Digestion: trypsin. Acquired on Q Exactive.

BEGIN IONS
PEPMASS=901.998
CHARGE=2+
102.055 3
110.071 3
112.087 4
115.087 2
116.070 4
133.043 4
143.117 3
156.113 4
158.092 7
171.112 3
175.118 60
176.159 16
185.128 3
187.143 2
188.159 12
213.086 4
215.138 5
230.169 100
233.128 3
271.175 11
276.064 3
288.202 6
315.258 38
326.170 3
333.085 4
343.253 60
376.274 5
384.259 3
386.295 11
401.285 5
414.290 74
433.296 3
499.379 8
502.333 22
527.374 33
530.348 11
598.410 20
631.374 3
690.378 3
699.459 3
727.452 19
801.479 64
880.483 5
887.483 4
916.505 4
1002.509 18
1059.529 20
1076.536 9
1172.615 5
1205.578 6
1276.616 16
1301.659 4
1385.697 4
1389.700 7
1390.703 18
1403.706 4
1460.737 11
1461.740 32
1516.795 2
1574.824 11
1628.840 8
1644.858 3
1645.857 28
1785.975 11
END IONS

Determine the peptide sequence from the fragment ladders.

For the precursor at m/z 901.998 in charge state 2+, the neutral mass is 1801.981 Da.

Stepping through the y ions from the C-terminus, beginning from water plus a proton (19.018):
y1 175.118: +156.100 = R
y2 288.202: +113.084 = L/I
y3 401.285: +113.083 = L/I
y4 502.333: +101.048 = T
y5 631.374: +129.041 = E
y7 801.479: +170.105 = possibly A + V, or G + L/I (order not shown)
y8 916.505: +115.026 = D
y9 1076.536: +160.031 = C(+57.02)
y10 1205.578: +129.042 = E
y11 1276.616: +71.038 = A
y12 1389.700: +113.084 = L/I
y13 1460.737: +71.037 = A
Intact peptide (MH+) less the final y ion: 342.25 = L/I with the terminal +229.16

b ladder (N-terminus first), start = proton (1.007):
b1 343.253: +342.246 = L/I with the terminal +229.16
b2 414.290: +71.037 = A
b3 527.374: +113.084 = L/I
b4 598.410: +71.036 = A
b5 727.452: +129.042 = E
b6 887.483: +160.031 = C(+57.02)
b7 1002.509: +115.026 = D
b8 1059.529: +57.020 = G
b9 1172.615: +113.086 = L/I
b10 1301.659: +129.044 = E

The matched peptide reads [TMT6plex]-LAIAEC[Carbamidomethyl]DGIETLLR and has a calculated mass of 1801.981 Da. Caveat: nothing in these steps tells L from I.

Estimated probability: 99%
Peak labels: {"Imm-E": 102.055, "Imm-R-NH3": 112.087, "Imm-C(cam)": 133.043, "GI-CO internal": 143.117, "y1-NH3": 158.092, "GI internal": 171.112, "y1": 175.118, "AI internal": 185.128, "TL-CO internal": 187.143, "TL internal": 215.138, "tag ion": 230.169, "y2-NH3": 271.175, "C[Carbamidomethyl]D internal": 276.064, "y2": 288.202, "a1": 315.258, "C[Carbamidomethyl]DG internal": 333.085, "b1": 343.253, "y3-NH3": 384.259, "a2": 386.295, "y3": 401.285, "b2": 414.290, "a3": 499.379, "y4": 502.333, "b3": 527.374, "b4": 598.410, "y5": 631.374, "a5": 699.459, "b5": 727.452, "y7": 801.479, "b6": 887.483, "y8": 916.505, "b7": 1002.509, "b8": 1059.529, "y9": 1076.536, "b9": 1172.615, "y10": 1205.578, "y11": 1276.616, "b10": 1301.659, "y12": 1389.700, "y13": 1460.737}